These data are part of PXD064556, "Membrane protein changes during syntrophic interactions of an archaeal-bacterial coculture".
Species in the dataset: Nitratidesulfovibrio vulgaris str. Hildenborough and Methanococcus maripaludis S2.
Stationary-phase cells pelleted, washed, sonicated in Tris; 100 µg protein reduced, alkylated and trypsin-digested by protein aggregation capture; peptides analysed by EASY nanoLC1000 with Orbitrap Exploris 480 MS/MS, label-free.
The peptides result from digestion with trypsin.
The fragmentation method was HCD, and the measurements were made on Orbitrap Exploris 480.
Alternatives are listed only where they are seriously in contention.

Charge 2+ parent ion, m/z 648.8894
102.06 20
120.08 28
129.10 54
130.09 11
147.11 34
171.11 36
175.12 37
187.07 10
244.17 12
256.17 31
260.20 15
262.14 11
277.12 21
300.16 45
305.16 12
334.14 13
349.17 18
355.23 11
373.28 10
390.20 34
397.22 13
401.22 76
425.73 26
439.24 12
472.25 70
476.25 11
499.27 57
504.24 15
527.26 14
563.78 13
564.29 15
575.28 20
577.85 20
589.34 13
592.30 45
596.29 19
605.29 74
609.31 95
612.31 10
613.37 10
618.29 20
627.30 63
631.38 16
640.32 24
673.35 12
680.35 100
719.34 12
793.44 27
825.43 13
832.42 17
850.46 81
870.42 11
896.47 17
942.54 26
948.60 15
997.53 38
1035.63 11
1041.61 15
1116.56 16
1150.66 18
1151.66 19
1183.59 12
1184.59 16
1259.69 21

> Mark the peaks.
* 147.11 = y1 +K
* 262.14 = y2 +D
* 349.17 = y3 +S
* 673.35 = y7
* 942.54 = y9 +LR
* 1041.61 = y10 +V
* 577.85 = y11(2+) +L
* 613.37 = y12(2+) +A
* 256.17 = b3 +AAL
* 355.23 = b4 +V
* 948.60 = b10
* 1035.63 = b11 +S
* 1150.66 = b12 +D
* 129.10 = y1-H2O
* 130.09 = y1-NH3
* 300.16 = y6-NH3(2+)
* 1151.66 = b12 M+1

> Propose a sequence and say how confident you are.
AALVLRGPGLSDK
Posterior probability: 0.99

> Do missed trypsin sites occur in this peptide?
1 skipped, after R6.